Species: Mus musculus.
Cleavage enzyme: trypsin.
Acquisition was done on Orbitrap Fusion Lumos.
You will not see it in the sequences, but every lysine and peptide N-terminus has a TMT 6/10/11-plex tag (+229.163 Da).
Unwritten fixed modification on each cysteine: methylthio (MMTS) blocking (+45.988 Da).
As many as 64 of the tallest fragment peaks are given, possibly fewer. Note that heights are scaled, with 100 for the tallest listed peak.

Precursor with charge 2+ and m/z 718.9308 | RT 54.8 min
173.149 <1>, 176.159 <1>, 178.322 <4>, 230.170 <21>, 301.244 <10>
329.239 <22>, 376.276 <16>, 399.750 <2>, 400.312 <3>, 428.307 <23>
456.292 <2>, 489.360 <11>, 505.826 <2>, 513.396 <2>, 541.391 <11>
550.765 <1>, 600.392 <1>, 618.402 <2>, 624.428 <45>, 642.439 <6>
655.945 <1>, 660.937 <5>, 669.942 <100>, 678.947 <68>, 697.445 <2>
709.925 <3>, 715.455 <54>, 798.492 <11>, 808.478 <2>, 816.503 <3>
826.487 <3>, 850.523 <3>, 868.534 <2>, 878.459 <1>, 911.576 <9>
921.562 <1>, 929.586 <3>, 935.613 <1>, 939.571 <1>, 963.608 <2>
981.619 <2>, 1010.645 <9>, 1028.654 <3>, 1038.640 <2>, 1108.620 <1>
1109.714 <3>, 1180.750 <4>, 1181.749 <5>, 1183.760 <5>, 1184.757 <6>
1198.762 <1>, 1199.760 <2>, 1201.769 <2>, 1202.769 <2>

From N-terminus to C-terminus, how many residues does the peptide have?
Residues: 8.

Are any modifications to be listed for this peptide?
Yes: phosphorylation on T4.

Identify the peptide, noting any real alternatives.
VVIT(+79.97)PEIK (firm, 99%)

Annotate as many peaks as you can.
230.17,cleaved tag
301.24,a1
329.24,b1
376.28,y1
399.75,y5-H3PO4^2
400.31,a2
428.31,b2
456.29,y6-H3PO4^2
489.36,y2
505.83,y7-H3PO4^2
513.40,a3
541.39,b3
600.39,y3-H2O
618.40,y3
624.43,b4-H3PO4
669.94,parent-H3PO4^2
697.45,y4-H2O
709.93,parent-H2O^2
715.46,y4
798.49,y5-H3PO4
850.52,b6-H3PO4
878.46,y5-H2O
911.58,y6-H3PO4
963.61,b7-H3PO4
1010.65,y7-H3PO4
1108.62,y7

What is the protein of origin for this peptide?
Myomesin-1 (Myom1, Q62234), residues 408 to 415.